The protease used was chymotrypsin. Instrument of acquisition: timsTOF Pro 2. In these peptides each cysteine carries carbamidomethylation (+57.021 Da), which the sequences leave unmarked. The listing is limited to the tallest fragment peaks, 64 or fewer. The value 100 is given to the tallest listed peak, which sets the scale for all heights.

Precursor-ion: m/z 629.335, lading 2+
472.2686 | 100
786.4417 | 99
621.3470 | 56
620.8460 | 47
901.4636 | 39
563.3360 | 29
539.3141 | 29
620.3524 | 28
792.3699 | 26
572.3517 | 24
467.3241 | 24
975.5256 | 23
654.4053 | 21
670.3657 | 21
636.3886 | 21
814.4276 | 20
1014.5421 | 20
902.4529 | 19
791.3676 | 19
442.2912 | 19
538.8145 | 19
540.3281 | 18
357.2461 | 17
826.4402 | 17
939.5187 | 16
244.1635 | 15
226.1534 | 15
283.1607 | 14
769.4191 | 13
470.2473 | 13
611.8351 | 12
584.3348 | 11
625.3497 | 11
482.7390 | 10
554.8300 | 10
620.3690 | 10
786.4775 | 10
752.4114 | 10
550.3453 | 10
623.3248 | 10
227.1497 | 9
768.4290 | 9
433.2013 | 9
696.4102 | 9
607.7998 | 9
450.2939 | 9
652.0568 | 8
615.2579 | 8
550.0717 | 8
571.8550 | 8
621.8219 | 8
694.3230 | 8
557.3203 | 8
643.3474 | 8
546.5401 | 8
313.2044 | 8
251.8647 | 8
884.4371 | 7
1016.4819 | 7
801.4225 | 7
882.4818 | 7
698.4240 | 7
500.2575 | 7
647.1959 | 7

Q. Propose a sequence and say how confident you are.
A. DKIDPEKLSVN
Match probability: 99%

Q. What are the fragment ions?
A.
- 470.25: b8²⁺
- 620.35: prec-H2O²⁺
- 620.85: prec-NH3²⁺
- 621.35: prec-NH3²⁺ isotope
- 768.43: y7-H2O
- 769.42: y7-NH3
- 786.44: y7
- 826.44: b7
- 884.44: y8-NH3
- 901.46: y8
- 902.45: y8 isotope
- 939.52: b8
- 1014.54: y9

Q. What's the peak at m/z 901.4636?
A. The m/z 901.4636 peak is y8, meaning the last 8 residues (DPEKLSVN), charge 1+.

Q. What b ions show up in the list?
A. b7 and b8.

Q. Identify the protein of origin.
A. Acyl carrier protein, mitochondrial (NDUFAB1, O14561), residues 91 to 101.